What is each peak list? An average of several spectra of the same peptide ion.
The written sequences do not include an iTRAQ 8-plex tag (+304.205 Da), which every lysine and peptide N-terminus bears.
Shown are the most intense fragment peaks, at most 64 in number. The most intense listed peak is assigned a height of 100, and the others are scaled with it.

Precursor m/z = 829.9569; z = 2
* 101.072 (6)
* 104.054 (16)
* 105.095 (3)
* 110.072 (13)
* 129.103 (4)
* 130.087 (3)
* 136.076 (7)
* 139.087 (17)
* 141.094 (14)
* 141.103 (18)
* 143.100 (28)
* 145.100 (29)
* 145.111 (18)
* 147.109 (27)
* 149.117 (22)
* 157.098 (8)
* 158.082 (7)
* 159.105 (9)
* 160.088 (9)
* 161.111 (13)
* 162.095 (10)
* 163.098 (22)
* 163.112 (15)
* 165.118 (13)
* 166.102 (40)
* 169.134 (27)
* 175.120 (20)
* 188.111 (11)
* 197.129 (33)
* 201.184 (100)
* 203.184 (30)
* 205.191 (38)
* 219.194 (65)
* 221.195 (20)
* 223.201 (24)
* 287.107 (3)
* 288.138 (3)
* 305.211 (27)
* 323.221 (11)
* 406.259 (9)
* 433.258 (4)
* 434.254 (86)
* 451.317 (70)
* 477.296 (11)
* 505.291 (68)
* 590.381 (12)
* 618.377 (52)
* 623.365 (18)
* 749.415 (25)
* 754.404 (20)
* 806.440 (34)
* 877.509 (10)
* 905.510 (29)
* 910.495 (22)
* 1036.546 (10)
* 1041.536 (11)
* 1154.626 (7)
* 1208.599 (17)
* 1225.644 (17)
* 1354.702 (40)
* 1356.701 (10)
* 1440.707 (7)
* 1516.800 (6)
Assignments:
- y1, 451.317
- y3, 623.365
- y4, 754.404
- y6, 910.495
- y7, 1041.536
- y8, 1154.626
- y9, 1225.644
- b1, 434.254
- b2, 505.291
- b3, 618.377
- b4, 749.415
- b5, 806.440
- b6, 905.510
- b7, 1036.546
- b9, 1208.599
- a1, 406.259
- a2, 477.296
- a3, 590.381
- a6, 877.509
- MGV internal, 288.138
- M immonium, 104.054
- cleaved tag, 305.211
Proposed sequence: EALMGVMGDK (99%)
Modifications: only the fixed ones; Elemental formula: C57[13C]14H123N17[15N]2O21S2; Theoretical neutral mass: 1657.8993 Da; Matched intensity: 42%; Protein's organism: Escherichia coli

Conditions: The analysed material came from Escherichia coli. Fragmentation = HCD.